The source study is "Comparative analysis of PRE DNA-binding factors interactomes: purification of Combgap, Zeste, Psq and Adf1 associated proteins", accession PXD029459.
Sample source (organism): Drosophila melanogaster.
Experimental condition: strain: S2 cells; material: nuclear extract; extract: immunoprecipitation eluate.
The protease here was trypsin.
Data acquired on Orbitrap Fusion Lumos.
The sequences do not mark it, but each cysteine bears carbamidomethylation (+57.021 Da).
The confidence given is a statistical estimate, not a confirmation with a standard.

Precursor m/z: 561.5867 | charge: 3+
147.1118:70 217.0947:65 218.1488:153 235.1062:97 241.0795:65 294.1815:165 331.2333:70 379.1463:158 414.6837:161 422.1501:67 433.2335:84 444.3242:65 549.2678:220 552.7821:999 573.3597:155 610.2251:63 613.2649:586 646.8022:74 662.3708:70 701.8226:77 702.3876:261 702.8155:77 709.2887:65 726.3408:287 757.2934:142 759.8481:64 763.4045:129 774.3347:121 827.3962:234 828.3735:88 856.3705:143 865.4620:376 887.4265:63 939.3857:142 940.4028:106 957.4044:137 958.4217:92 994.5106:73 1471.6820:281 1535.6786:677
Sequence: FDQNHDVTIGM(ox)DFK
Confidence: very high, 99%
Next best: n/a
Theoretical neutral mass: 1681.7406 Da; Precursor mass error: -1.4 ppm; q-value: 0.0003; Precursor neutral mass: 1681.738 Da; Residues the ladder does not order: D2-Q3, N4-D6, G10-D12
Interpreted peaks:
147.1118 70 y(1)
217.0947 65 unassigned
218.1488 153 unassigned
235.1062 97 a(2)
241.0795 65 unassigned
294.1815 165 y(2)
331.2333 70 unassigned
379.1463 158 b(6) 2+
414.6837 161 unassigned
422.1501 67 unassigned
433.2335 84 unassigned
444.3242 65 unassigned
549.2678 220 y(5)-CH4SO
552.7821 999 unassigned
573.3597 155 unassigned
610.2251 63 unassigned
613.2649 586 y(5)
646.8022 74 y(11) 2+
662.3708 70 unassigned
701.8226 77 y(12)-H2O 2+
702.3876 261 unassigned
702.8155 77 unassigned
709.2887 65 unassigned
726.3408 287 y(6)
757.2934 142 b(6)
759.8481 64 unassigned
763.4045 129 unassigned
774.3347 121 unassigned
827.3962 234 y(7)
828.3735 88 unassigned
856.3705 143 b(7)
865.4620 376 unassigned
887.4265 63 unassigned
939.3857 142 b(8)-H2O
940.4028 106 unassigned
957.4044 137 b(8)
958.4217 92 unassigned
994.5106 73 unassigned
1471.6820 281 y(13)-CH4SO
1535.6786 677 y(13)